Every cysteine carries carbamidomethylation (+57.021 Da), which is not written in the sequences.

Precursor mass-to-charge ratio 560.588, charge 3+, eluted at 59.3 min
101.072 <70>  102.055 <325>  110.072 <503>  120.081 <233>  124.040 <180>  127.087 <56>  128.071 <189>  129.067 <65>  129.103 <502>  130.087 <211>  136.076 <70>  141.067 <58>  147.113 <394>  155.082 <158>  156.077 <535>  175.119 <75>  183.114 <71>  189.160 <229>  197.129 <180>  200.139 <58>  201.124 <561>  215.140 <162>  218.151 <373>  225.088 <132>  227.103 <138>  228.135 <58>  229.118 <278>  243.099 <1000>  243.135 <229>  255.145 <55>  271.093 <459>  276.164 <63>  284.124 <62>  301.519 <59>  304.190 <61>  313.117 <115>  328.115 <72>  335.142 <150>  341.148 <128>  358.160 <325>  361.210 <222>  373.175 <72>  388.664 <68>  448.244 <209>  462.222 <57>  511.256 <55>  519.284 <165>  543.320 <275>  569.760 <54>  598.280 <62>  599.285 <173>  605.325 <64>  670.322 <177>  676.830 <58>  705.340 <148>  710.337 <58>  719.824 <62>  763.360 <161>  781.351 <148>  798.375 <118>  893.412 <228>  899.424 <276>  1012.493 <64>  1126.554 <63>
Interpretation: [Delta:H(2)C(2)]-DEGPENLTQAHEDAK
Reliability: 85%
Monoisotopic mass: 1678.7435 Da; Explained intensity: 57%; Cleavages seen: 10 of 14; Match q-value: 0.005; Observed mass: 1678.742 Da
Annotation: [(101.072, "immonium Q"), (102.055, "immonium E"), (110.072, "immonium H"), (127.087, "internal GP-CO"), (129.103, "y1-H2O"), (130.087, "y1-NH3"), (147.113, "y1"), (155.082, "internal GP"), (197.129, "internal LT-H2O"), (200.139, "y2-H2O"), (201.124, "y2-NH3"), (215.140, "internal LT"), (218.151, "y2"), (227.103, "internal PE"), (228.135, "internal NL"), (243.099, "a2"), (271.093, "b2"), (284.124, "internal EGP"), (328.115, "b3"), (341.148, "internal PEN"), (462.222, "y4"), (599.285, "y5"), (670.322, "y6"), (676.830, "y12 2+"), (705.340, "y13 2+"), (781.351, "b7"), (798.375, "y7"), (899.424, "y8"), (1126.554, "y10")]

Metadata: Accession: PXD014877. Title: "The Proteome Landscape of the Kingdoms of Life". Conditions of this sample: organism: Gallus gallus; fraction: high-pH fraction 7. The protein sample was treated with trypsin for digestion. Fragmentation by HCD; spectra measured on Q Exactive.